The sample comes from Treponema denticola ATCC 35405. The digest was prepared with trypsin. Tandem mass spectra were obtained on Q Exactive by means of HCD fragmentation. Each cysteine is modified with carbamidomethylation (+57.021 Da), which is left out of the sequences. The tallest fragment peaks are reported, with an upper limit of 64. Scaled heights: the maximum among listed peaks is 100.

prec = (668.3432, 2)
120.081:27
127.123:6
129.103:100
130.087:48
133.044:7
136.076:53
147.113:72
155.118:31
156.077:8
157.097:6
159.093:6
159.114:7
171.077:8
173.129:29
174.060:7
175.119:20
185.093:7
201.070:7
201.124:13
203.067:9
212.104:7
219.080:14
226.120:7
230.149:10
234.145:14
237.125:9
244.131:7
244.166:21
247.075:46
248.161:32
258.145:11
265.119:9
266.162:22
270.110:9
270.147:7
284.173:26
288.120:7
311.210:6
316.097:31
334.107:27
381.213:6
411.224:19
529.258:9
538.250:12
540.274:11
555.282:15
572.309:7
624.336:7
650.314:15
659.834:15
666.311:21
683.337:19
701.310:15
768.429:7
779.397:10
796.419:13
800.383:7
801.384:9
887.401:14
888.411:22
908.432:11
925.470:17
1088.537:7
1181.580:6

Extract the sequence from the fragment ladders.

From precursor m/z 668.3432 and charge 2+, the neutral mass comes to 1334.672 Da.

Start at 19.018 (water plus a proton) and follow the y series from the C-terminus:
y1 147.113: +128.095 = K
y2 248.161: +101.048 = T
y3 411.224: +163.063 = Y
y4 540.274: +129.050 = E
y(n) 1181.580: +641.306 = residues left unassigned
Subtracting the last y ion from MH+: 154.10 = K with the terminal +26.02

b-ion series, N-terminus onward, starting at 1.007 (a proton):
b1 155.118: +154.111 = K with the terminal +26.02
b(n) 311.210: +156.092 = a mass that would fit R, or G + V
b(n) 555.282: +244.072 = a mass that would fit D + E, or M(+15.99) + P
b(n) 683.337: +128.055 = Q
b(n) 796.419: +113.082 = L/I
b(n) 925.470: +129.051 = E
b(n) 1088.537: +163.067 = Y
Last b ion to whole peptide (MH+, less water): 229.13 = a mass that would fit K + T

Sequence with mass gaps: [+26.0157]-K[156.092][244.072]QLEYTK. Read L as L or I.

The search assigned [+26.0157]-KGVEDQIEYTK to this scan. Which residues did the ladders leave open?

- GV: calculated 156.090, observed 156.092
- ED: calculated 244.070, observed 244.072
Whole peptide: calculated 1334.672 Da, measured 1334.672.

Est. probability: 0.85
Interpreted peaks: a1 = 127.12, y1-H2O = 129.10, y1-NH3 = 130.09, immonium Y = 136.08, y1 = 147.11, b1 = 155.12, int GV = 157.10, y2-H2O = 230.15, int YT-CO = 237.13, y2 = 248.16, int YT = 265.12, b3 = 311.21, y3 = 411.22, b5-NH3 = 538.25, y4 = 540.27, b5 = 555.28, prec-NH3++ = 659.83, b6-NH3 = 666.31, b6 = 683.34, a7 = 768.43, b7-NH3 = 779.40, b7 = 796.42, b8-NH3 = 908.43, b8 = 925.47, b9 = 1088.54, y10 = 1181.58